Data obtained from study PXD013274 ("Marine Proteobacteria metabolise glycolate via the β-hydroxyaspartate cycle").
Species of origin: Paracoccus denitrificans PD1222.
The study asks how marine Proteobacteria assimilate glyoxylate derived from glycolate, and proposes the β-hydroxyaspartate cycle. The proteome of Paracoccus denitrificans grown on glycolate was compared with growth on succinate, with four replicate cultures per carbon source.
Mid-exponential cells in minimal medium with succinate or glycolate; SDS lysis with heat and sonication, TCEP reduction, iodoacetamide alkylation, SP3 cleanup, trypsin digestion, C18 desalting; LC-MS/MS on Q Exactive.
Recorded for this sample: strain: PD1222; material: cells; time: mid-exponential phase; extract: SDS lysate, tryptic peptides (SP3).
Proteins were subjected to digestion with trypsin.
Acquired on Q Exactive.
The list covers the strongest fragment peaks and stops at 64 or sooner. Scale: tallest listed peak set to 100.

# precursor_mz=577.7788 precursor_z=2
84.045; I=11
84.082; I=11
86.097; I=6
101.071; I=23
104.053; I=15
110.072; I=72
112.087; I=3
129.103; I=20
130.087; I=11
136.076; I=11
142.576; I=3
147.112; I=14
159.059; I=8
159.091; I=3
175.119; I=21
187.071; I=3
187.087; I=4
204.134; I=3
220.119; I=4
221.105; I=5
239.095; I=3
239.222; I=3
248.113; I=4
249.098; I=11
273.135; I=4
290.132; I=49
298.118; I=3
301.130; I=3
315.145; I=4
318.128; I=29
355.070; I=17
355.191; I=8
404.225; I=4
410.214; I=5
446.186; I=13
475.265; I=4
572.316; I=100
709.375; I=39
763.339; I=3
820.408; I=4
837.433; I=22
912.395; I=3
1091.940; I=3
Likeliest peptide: MWQHPATQR
Estimated confidence: 99%
Competing matches: none
Modified residues: none; Chemical formula: C50H75N17O13S; Error: -1.8 ppm; Cleavages seen: 6 of 8; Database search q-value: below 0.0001; Observed mass: 1153.543 Da; Stretches of unproven order: M1-W2, T7-Q8
Peak identities: 572.316 y(5) | 110.072 Imm-H | 290.132 a(2) | 709.375 y(6) | 318.128 b(2) | 101.071 Imm-Q | 837.433 y(7) | 175.119 y(1) | 104.053 Imm-M | 446.186 b(3) | 84.045 Imm-Q-NH3 | 355.191 y(6)^2 | 410.214 y(7)-H2O^2 | 315.145 int. WQ | 404.225 y(3) | 820.408 y(7)-NH3 | 475.265 y(4) | 159.091 Imm-W | 112.087 Imm-R-NH3